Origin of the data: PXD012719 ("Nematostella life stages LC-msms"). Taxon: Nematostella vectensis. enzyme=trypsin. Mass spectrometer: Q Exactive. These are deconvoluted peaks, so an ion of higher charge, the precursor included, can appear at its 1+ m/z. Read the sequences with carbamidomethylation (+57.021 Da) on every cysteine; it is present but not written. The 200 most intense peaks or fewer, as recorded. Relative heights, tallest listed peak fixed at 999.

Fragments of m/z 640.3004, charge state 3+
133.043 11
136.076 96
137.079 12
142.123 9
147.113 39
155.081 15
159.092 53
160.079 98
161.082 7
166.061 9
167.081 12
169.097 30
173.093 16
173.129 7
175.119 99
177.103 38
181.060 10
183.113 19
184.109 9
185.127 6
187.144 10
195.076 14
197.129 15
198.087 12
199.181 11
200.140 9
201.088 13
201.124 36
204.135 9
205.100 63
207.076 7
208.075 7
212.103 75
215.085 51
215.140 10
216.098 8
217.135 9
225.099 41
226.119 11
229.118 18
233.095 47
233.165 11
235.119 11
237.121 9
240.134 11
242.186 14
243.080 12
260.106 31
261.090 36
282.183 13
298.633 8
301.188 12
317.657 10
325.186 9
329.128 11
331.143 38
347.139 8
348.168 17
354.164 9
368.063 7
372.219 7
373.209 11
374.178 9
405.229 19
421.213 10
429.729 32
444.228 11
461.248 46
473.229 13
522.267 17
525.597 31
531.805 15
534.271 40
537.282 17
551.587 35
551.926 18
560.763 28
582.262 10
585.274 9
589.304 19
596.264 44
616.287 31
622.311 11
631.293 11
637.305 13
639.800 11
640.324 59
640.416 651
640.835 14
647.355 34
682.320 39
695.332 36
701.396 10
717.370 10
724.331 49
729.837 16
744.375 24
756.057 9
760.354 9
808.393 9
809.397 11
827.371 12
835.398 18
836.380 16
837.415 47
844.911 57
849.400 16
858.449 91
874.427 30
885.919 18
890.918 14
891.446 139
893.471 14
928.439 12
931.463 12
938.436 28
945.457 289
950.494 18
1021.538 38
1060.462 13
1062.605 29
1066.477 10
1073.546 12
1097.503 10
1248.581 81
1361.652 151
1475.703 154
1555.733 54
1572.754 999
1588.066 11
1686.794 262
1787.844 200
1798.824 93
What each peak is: 175.119 [y1+] | 744.375 [y5+] | 891.446 [y6+] | 560.763 [y8++] | 1248.581 [y9+] | 1361.652 [y10+] | 1475.703 [y11+] | 1572.754 [y12+] | 1686.794 [y13+] | 1787.844 [y14+] | 233.095 [b2+] | 347.139 [b3+] | 874.427 [y6-NH3+] | 729.837 [y11-NH3++] | 1555.733 [y12-NH3+] | 835.398 [y13-NH3++] | 885.919 [y14-NH3++] | 215.085 [b2-H2O+] | 329.128 [b3-H2O+] | 205.100 [a2+] | 184.109 [internal NP-CO] | 198.087 [internal TN-H2O] | 212.103 [internal NP] | 216.098 [internal TN] | 325.186 [internal PNI] | 136.076 [immonium Y] | 137.079 [immonium Y 13C]
Peptide call: MTNPNIQNDFSYYRR
Confidence in the match: very high, 99%
PTMs: none; Explained intensity: 46%; Source protein: CYRIA/CYRIB Rac1 binding domain-containing protein (NEMVEDRAFT_v1g237060, A7SA43); Organism: Nematostella vectensis; Observed mass: 1917.879 Da